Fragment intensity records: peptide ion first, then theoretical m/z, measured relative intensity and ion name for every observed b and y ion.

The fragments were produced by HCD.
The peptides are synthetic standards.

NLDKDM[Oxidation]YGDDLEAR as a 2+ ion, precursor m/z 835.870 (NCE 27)
MZ=175.119|INT=200 [y1]
MZ=228.134|INT=400 [b2]
MZ=246.156|INT=400 [y2]
MZ=343.161|INT=100 [b3]
MZ=375.199|INT=100 [y3]
MZ=488.283|INT=300 [y4]
MZ=586.283|INT=300 [b5]
MZ=603.310|INT=300 [y5]
MZ=664.793|INT=799 [y11^2+]
MZ=722.306|INT=999 [y12^2+]
MZ=733.319|INT=200 [b6]
MZ=775.358|INT=500 [y7]
MZ=778.849|INT=200 [y13^2+]
MZ=896.382|INT=100 [b7]
MZ=938.421|INT=400 [y8]
MZ=1068.430|INT=200 [b9]
MZ=1085.457|INT=300 [y9]
MZ=1183.457|INT=200 [b10]
MZ=1200.484|INT=599 [y10]
MZ=1328.579|INT=100 [y11]
MZ=1425.584|INT=200 [b12]
MZ=1443.606|INT=300 [y12]

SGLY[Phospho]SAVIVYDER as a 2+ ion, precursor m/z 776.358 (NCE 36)
MZ=145.061|INT=30 [b2]
MZ=175.119|INT=370 [y1]
MZ=258.145|INT=290 [b3]
MZ=304.162|INT=999 [y2]
MZ=419.188|INT=80 [y3]
MZ=501.174|INT=250 [b4]
MZ=582.252|INT=270 [y4]
MZ=659.244|INT=40 [b6]
MZ=681.320|INT=529 [y5]
MZ=758.312|INT=40 [b7]
MZ=794.404|INT=749 [y6]
MZ=893.473|INT=490 [y7]
MZ=964.510|INT=410 [y8]
MZ=1051.542|INT=699 [y9]
MZ=1294.572|INT=370 [y10]

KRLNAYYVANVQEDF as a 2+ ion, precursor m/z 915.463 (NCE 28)
MZ=166.086|INT=250 [y1]
MZ=281.113|INT=200 [y2]
MZ=538.214|INT=250 [y4]
MZ=597.325|INT=310 [b10^2+]
MZ=646.859|INT=260 [b11^2+]
MZ=710.888|INT=400 [b12^2+]
MZ=746.431|INT=220 [b6]
MZ=775.410|INT=360 [b13^2+]
MZ=832.923|INT=999 [b14^2+]
MZ=909.494|INT=460 [b7]
MZ=1008.562|INT=739 [b8]
MZ=1079.600|INT=490 [b9]
MZ=1193.643|INT=400 [b10]
MZ=1292.711|INT=529 [b11]
MZ=1420.770|INT=400 [b12]

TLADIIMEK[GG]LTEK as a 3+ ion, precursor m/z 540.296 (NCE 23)
MZ=147.113|INT=20 [y1]
MZ=215.139|INT=230 [b2]
MZ=276.155|INT=10 [y2]
MZ=286.176|INT=10 [b3]
MZ=366.716|INT=10 [y5^2+]
MZ=377.203|INT=30 [y3]
MZ=401.203|INT=10 [b4]
MZ=431.237|INT=30 [y6^2+]
MZ=490.287|INT=30 [y4]
MZ=496.758|INT=50 [y7^2+]
MZ=514.287|INT=40 [b5]
MZ=553.300|INT=30 [y8^2+]
MZ=609.842|INT=30 [y9^2+]
MZ=627.371|INT=30 [b6]
MZ=667.355|INT=50 [y10^2+]
MZ=702.874|INT=999 [y11^2+]
MZ=732.425|INT=40 [y5]
MZ=758.412|INT=10 [b7]
MZ=759.416|INT=90 [y12^2+]
MZ=861.468|INT=60 [y6]
MZ=992.508|INT=90 [y7]
MZ=1105.592|INT=20 [y8]
MZ=1129.592|INT=10 [b9]

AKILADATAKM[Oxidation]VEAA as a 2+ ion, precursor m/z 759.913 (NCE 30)
MZ=161.092|INT=378 [y2]
MZ=200.139|INT=324 [b2]
MZ=290.135|INT=135 [y3]
MZ=454.231|INT=135 [y9^2+]
MZ=497.345|INT=972 [b5]
MZ=565.816|INT=189 [b11^2+]
MZ=612.372|INT=594 [b6]
MZ=615.350|INT=351 [b12^2+]
MZ=664.333|INT=405 [y6]
MZ=679.871|INT=648 [b13^2+]
MZ=683.409|INT=702 [b7]
MZ=715.390|INT=999 [b14^2+]
MZ=735.371|INT=189 [y7]
MZ=784.456|INT=270 [b8]
MZ=836.418|INT=270 [y8]
MZ=855.493|INT=243 [b9]
MZ=907.455|INT=405 [y9]
MZ=983.588|INT=351 [b10]
MZ=1022.482|INT=675 [y10]
MZ=1130.624|INT=135 [b11]
MZ=1229.692|INT=189 [b12]

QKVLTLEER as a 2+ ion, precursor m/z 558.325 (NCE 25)
MZ=175.119|INT=90 [y1]
MZ=257.161|INT=80 [b2]
MZ=304.162|INT=250 [y2]
MZ=356.229|INT=290 [b3]
MZ=433.204|INT=160 [y3]
MZ=469.313|INT=40 [b4]
MZ=494.295|INT=130 [y8^2+]
MZ=546.288|INT=360 [y4]
MZ=570.361|INT=10 [b5]
MZ=647.336|INT=709 [y5]
MZ=760.420|INT=879 [y6]
MZ=812.488|INT=30 [b7]
MZ=859.488|INT=999 [y7]
MZ=941.530|INT=10 [b8]
MZ=987.583|INT=20 [y8]

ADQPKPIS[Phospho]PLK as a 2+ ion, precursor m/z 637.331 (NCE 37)
MZ=147.113|INT=999 [y1]
MZ=187.071|INT=709 [b2]
MZ=260.197|INT=260 [y2]
MZ=315.130|INT=480 [b3]
MZ=357.250|INT=589 [y3]
MZ=524.248|INT=120 [y4]
MZ=734.385|INT=370 [y6]
MZ=959.533|INT=210 [y8]

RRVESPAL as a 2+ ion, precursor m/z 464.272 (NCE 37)
MZ=132.102|INT=470 [y1]
MZ=203.139|INT=88 [y2]
MZ=271.164|INT=999 [b4^2+]
MZ=300.192|INT=411 [y3]
MZ=313.210|INT=88 [b2]
MZ=314.680|INT=411 [b5^2+]
MZ=363.206|INT=353 [b6^2+]
MZ=387.224|INT=88 [y4]
MZ=398.725|INT=323 [b7^2+]
MZ=412.278|INT=59 [b3]
MZ=541.320|INT=147 [b4]
MZ=725.405|INT=88 [b6]
MZ=796.442|INT=59 [b7]

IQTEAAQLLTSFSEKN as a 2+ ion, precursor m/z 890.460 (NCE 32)
MZ=242.150|INT=999 [b2]
MZ=261.156|INT=310 [y2]
MZ=343.198|INT=210 [b3]
MZ=390.198|INT=110 [y3]
MZ=472.240|INT=100 [b4]
MZ=477.230|INT=300 [y4]
MZ=543.277|INT=70 [b5]
MZ=614.314|INT=190 [b6]
MZ=624.299|INT=210 [y5]
MZ=711.331|INT=380 [y6]
MZ=742.373|INT=120 [b7]
MZ=812.378|INT=539 [y7]
MZ=855.457|INT=90 [b8]
MZ=925.463|INT=480 [y8]
MZ=1038.547|INT=310 [y9]
MZ=1069.589|INT=30 [b10]
MZ=1166.605|INT=250 [y10]
MZ=1237.642|INT=330 [y11]
MZ=1308.679|INT=330 [y12]
MZ=1437.722|INT=150 [y13]
MZ=1538.770|INT=579 [y14]